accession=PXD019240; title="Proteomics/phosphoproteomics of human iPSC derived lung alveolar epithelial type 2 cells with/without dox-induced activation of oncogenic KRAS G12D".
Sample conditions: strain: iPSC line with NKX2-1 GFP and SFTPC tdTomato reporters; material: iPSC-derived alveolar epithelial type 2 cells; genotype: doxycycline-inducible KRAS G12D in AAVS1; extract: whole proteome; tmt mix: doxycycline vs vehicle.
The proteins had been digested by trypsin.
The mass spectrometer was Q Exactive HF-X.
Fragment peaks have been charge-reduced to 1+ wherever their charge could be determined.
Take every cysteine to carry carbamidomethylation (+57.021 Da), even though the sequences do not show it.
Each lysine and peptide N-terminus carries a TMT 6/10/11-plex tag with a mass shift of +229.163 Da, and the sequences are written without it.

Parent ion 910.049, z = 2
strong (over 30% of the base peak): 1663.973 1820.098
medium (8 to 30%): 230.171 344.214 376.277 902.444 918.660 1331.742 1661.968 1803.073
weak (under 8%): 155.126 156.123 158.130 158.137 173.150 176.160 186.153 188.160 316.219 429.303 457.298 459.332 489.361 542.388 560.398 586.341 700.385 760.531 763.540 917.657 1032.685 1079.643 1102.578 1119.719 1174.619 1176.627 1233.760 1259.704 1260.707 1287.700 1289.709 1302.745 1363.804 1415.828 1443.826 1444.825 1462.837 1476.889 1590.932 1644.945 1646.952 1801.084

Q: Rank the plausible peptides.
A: NIENSDKAIK [near certain, 99%]

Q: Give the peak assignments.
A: 230.171 (cleaved tag) | 316.219 (a1) | 344.214 (b1) | 376.277 (y1) | 429.303 (a2) | 457.298 (b2) | 489.361 (y2) | 542.388 (y3-H2O) | 560.398 (y3) | 586.341 (b3) | 700.385 (b4) | 902.444 (b6) | 917.657 (y4) | 1032.685 (y5) | 1119.719 (y6) | 1233.760 (y7) | 1259.704 (b7) | 1260.707 (b7 iso1) | 1415.828 (a9) | 1443.826 (b9) | 1444.825 (b9 iso1)

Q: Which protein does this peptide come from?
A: BAG family molecular chaperone regulator 2 (BAG2, O95816), residues 180 to 189.

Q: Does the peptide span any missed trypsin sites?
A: The enzyme failed to cut after K7, giving a count of 1.